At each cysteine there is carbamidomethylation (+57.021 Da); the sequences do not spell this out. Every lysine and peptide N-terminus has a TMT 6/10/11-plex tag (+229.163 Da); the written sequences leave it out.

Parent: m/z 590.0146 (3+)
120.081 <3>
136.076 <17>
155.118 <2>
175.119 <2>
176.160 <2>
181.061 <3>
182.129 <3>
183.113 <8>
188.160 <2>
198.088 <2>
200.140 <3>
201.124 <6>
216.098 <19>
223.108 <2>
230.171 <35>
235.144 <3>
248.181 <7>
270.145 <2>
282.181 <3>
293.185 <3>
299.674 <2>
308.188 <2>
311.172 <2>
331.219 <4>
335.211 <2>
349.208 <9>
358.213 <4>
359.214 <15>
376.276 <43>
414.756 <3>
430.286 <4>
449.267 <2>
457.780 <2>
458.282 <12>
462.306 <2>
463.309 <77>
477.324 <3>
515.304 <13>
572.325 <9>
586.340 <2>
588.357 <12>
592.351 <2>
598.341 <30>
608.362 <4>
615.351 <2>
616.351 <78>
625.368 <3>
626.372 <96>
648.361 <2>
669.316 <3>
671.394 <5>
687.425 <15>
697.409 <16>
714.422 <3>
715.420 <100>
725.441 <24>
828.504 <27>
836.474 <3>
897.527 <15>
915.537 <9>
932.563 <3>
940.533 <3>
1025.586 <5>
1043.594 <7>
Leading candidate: EVGTVLSQVYSK - 99%
Calculated monoisotopic mass: 1767.0184 Da
Precursor mass error: +2.0 ppm
Matched intensity: 86%
Bond coverage: 11 of 11
Protein's organism: Homo sapiens
Precursor neutral mass: 1767.022 Da
Residues whose order the peaks leave open: none
Identified fragments: 715.420: b5, 626.372: y3, 616.351: b4, 463.309: y2, 376.276: y1, 230.171: intact tag, 598.341: b4-H2O, 828.504: b6, 725.441: y4, 216.098: internal-SQ, 136.076: imm. Y, 697.409: b5-H2O, 359.214: b1, 687.425: a5, 897.527: b7-H2O, 515.304: b3, 458.282: b2, 588.357: a4, 915.537: b7, 183.113: internal-TV-H2O, 1043.594: b8, 201.124: internal-TV, 1025.586: b8-H2O, 608.362: y3-H2O, 430.286: a2, 331.219: a1, 940.533: y6, 836.474: y5-NH3, 198.088: internal-SQ-H2O

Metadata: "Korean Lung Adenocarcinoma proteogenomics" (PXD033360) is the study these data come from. The analysed material came from Homo sapiens. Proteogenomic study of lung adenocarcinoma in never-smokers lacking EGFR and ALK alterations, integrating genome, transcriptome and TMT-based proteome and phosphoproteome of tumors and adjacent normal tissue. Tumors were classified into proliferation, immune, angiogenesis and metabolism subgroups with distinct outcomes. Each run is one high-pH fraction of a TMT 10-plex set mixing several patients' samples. Experimental condition: material: lung tissue; clinical group: never-smoker lung adenocarcinoma without EGFR or ALK alteration; extract: tryptic peptides, high-pH reversed-phase fraction, global proteome; fraction: 13. Protease for the digest: trypsin. Fragment spectra were generated by HCD and measured on Q Exactive.